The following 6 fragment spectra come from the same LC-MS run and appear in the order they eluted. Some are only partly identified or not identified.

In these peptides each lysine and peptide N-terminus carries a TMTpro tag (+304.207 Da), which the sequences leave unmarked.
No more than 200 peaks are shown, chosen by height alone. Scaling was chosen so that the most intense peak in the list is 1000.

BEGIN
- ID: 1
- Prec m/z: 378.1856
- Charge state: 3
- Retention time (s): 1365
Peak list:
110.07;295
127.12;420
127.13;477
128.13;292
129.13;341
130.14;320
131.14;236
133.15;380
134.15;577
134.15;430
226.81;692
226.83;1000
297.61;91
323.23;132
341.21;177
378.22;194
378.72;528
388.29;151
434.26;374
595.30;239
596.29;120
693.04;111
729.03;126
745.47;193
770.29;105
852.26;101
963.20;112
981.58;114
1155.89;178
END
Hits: no confident match

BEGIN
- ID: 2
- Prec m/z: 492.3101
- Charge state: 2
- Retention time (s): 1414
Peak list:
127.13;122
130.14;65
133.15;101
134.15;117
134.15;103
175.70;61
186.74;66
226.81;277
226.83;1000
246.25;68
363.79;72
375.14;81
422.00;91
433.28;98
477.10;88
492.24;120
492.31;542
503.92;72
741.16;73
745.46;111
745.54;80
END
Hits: not identified

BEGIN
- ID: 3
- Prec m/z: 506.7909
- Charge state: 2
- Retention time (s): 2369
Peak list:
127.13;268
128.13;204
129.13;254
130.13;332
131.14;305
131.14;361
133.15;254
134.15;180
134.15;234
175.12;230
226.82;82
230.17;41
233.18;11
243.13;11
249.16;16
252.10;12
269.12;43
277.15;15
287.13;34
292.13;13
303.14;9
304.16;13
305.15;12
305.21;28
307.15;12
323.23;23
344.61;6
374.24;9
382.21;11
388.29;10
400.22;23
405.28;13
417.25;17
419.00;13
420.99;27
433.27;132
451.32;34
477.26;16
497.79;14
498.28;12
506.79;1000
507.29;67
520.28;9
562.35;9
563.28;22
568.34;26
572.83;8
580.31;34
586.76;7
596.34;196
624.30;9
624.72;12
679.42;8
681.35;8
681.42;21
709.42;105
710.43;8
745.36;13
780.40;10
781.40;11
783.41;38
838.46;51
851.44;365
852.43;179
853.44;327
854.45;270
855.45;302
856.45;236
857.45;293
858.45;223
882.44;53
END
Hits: none found

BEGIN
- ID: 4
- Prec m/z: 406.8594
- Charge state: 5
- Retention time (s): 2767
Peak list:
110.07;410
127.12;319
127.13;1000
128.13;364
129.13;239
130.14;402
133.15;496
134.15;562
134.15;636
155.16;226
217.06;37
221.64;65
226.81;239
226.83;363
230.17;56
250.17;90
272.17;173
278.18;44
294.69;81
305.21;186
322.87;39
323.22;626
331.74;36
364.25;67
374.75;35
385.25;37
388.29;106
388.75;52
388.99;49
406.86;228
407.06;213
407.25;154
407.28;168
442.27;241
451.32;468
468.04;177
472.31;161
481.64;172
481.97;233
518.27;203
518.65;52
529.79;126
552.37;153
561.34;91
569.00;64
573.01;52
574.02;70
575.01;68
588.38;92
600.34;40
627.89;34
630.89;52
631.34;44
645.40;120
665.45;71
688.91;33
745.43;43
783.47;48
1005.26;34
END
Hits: no reliable match

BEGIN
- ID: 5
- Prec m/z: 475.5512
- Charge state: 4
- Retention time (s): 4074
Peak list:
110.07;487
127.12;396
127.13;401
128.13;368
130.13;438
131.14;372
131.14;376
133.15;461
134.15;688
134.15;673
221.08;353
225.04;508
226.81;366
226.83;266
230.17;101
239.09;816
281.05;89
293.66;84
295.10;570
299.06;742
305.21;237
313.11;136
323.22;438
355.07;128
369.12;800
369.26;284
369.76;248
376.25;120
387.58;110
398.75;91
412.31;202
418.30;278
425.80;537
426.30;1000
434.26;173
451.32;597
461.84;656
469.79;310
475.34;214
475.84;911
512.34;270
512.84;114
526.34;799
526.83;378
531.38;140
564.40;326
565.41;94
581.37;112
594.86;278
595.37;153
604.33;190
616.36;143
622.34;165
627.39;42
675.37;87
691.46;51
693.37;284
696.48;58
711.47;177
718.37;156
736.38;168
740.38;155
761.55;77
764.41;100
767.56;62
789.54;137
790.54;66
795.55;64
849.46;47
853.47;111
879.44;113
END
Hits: unidentified

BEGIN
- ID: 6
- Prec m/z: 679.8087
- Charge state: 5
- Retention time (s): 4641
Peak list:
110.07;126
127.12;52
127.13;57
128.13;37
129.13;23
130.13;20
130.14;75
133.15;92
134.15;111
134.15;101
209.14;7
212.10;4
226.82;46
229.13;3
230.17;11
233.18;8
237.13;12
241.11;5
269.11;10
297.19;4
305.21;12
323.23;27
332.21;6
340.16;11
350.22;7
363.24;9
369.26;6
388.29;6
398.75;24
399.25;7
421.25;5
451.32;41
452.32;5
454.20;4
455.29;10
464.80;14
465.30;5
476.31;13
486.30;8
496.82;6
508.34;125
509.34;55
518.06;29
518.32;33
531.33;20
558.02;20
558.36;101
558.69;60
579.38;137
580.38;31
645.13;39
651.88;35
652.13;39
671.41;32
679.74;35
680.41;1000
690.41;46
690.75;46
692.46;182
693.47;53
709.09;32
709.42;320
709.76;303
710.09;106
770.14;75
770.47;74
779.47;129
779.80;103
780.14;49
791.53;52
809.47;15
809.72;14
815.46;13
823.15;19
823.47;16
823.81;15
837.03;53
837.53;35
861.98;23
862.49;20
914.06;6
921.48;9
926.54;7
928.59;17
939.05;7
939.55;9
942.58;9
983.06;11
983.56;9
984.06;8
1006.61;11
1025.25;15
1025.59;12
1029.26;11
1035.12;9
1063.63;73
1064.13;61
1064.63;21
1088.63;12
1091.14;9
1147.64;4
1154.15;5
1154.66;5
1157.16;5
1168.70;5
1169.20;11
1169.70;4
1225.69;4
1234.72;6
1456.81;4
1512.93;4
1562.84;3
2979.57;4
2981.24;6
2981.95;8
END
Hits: no peptide assigned

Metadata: Source organism: Bdellovibrio bacteriovorus HD100. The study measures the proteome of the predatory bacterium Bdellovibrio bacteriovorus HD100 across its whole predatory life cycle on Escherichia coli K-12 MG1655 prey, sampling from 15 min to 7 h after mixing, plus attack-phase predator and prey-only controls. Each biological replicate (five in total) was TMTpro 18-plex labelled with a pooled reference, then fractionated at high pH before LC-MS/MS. Conditions of this sample: strain: HD100 and K-12 MG1655; material: cell pellet; genotype: wild type; medium: Ca/HEPES buffer. Cleaved with trypsin. These spectra were measured on Orbitrap Fusion Lumos.